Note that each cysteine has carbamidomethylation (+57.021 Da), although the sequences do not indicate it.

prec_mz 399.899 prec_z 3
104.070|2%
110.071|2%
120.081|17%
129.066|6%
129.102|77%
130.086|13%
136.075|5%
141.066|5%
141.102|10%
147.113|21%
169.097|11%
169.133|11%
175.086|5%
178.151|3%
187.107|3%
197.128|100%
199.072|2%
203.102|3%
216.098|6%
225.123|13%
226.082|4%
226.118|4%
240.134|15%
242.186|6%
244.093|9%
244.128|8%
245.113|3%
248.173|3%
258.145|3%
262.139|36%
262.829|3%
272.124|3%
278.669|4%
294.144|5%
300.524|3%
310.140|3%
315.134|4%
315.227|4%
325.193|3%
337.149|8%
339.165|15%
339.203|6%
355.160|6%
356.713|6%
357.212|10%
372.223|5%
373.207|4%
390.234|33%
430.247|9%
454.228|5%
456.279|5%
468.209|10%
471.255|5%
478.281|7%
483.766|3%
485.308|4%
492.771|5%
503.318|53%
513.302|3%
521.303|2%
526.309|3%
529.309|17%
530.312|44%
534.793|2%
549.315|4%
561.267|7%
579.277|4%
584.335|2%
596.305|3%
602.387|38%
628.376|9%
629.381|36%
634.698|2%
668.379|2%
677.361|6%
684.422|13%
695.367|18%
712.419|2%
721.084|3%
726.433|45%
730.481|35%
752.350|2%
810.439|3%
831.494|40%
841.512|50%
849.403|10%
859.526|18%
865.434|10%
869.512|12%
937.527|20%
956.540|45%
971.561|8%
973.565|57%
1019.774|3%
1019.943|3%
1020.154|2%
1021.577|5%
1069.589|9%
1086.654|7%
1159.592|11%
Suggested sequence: [Gln->pyro-Glu]-QLNEKVLKDK (confident, 99%)
Molecular formula: C53H92N14O17; Monoisotopic mass: 1196.6765 Da; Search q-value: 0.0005; Protein match: WW domain-binding protein 11 (WBP11, Q9Y2W2); Position in protein: 72-81; Organism: Homo sapiens; Measured neutral mass: 1196.675 Da; Order taken from the database: none
Assignments: a2 197.128 | y1-H2O 129.102 | y8 973.565 | y4 503.318 | y7-H2O 841.512 | y8-NH3 956.540 | y5 602.387 | y2 262.139 | y6 730.481 | y3 390.234 | y1 147.113 | y7 859.526 | b6 695.367 | b3 339.165 | internal EK-H2O 240.134 | b2 225.123 | y1-NH3 130.086 | b4 468.209 | internal EKV 357.212 | internal NE 244.093 | y2-H2O 244.128 | y9 1086.654 | y8-H2O 2+ 478.281 | internal NE-CO 216.098 | internal EKV-H2O 339.203 | b6-H2O 677.361 | internal LK 242.186 | internal NEKV 471.255 | y3-H2O 372.223 | internal VLKD 456.279 | internal NE-H2O 226.082 | b5-NH3 579.277 | y3-NH3 373.207 | y4-H2O 485.308 | b5 596.305 | y8 3+ 325.193 | internal EK 258.145 | y2-NH3 245.113 | y3-NH3 2+ 187.107

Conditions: The sample material stems from Homo sapiens. The sample: strain: Jurkat; material: cells; health: T-cell acute lymphoblastic leukemia; treatment: lysis with Triton X-100; dose: 0.113% (w/v); detergent concentration: high relative to critical micelle concentration; extract: HLA class I immunoprecipitation (W6/32); fraction: pooled odd fractions. Was there a digestion step? No, the peptides were measured without protease treatment. Instrument = Orbitrap Fusion Lumos.